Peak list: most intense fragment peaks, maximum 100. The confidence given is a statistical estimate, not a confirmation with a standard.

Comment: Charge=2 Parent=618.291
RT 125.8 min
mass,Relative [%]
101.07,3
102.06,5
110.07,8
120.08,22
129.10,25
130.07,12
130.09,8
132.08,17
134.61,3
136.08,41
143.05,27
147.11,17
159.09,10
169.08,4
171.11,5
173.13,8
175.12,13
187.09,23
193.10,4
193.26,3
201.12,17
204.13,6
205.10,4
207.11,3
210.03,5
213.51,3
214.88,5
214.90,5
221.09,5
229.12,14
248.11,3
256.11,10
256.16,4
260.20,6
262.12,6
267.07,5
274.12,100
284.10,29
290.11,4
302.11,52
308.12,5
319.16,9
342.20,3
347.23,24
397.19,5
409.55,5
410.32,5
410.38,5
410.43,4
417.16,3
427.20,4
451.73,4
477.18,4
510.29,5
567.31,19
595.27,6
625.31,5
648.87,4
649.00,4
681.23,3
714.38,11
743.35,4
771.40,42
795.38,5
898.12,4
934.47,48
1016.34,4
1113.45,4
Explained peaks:
- Imm-F, 120.08
- y1-H2O, 129.10
- y1-NH3, 130.09
- Imm-Y, 136.08
- y1, 147.11
- Imm-W, 159.09
- int. SL-CO, 173.13
- int. YG-CO, 193.10
- int. SL, 201.12
- int. GF, 205.10
- int. YG, 221.09
- y2, 260.20
- int. GFG, 262.12
- a2, 274.12
- b2-H2O, 284.10
- int. GYS-H2O, 290.11
- b2, 302.11
- int. GYS, 308.12
- y3, 347.23
- y4, 510.29
- y5, 567.31
- y6, 714.38
- y7, 771.40
- y8, 934.47
Best hit: DWYGFGYSLK
Confidence: 0.99
Mods: none
Intensity explained: 65%
Bonds covered: 8 of 9
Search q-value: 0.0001
Source protein: Fibrinogen C-terminal domain-containing protein (DPMN_129886, A0A9D4H5L2)
Protein positions: 262-271
Residues whose order the peaks leave open: D1-W2

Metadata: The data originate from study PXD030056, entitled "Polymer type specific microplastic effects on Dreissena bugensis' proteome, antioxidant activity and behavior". Biological source: Dreissena rostriformis bugensis. Sample details: material: digestive gland. Enzymatic digestion was performed using trypsin. These spectra were measured on Q Exactive HF-X.